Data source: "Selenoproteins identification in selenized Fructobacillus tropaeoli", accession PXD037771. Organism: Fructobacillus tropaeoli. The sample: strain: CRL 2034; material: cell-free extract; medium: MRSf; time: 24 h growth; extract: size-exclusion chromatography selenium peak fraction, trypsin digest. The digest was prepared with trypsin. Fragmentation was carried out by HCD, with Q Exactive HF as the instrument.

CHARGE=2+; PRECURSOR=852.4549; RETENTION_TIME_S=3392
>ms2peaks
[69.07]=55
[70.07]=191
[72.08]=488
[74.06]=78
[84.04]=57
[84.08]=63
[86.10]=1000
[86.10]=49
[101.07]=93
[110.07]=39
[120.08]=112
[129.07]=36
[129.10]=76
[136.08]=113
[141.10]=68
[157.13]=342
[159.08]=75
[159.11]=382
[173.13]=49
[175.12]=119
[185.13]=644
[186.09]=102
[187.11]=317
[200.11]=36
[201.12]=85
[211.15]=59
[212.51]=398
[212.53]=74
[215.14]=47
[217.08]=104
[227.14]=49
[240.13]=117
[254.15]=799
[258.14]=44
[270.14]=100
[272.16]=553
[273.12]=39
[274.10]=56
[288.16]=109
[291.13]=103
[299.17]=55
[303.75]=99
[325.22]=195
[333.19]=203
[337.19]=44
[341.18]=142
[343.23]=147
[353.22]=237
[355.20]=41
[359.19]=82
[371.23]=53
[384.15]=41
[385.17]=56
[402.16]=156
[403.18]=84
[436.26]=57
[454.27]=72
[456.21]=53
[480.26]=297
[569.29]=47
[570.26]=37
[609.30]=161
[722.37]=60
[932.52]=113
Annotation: 175.12: y1, 333.19: y3, 480.26: y4, 609.30: y5, 722.37: y6, 932.52: y8, 185.13: b2, 272.16: b3, 371.23: b4, 254.15: b3-H2O, 353.22: b4-H2O, 454.27: b5-H2O, 569.29: b6-H2O, 157.13: a2, 343.23: a4, 159.08: AS internal, 159.11: SV-CO internal, 173.13: VT-CO internal, 186.09: GQ internal, 187.11: SV internal, 201.12: VT internal, 211.15: PL internal, 217.08: TD internal, 240.13: ASV-H2O internal, 258.14: ASV internal, 270.14: SVT-H2O internal, 274.10: TDG internal, 288.16: SVT internal, 359.19: ASVT internal, 402.16: TDGQ internal, 403.18: SVTD internal, 70.07: imm P, 72.08: imm V, 74.06: imm T, 84.04: imm E-H2O, 86.10: imm L/I, 101.07: imm Q, 120.08: imm F
Shortlist:
1. IASVTDGQPLLEFGTR - 0.99
Chemical formula: C75H122N20O25 | Calculated mass: 1702.8890 Da | Precursor mass error: +3.7 ppm | Intensity explained: 79% | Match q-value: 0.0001 | Residues whose order the peaks leave open: I1-A2, T5-Q8, P9-L10, G14-T15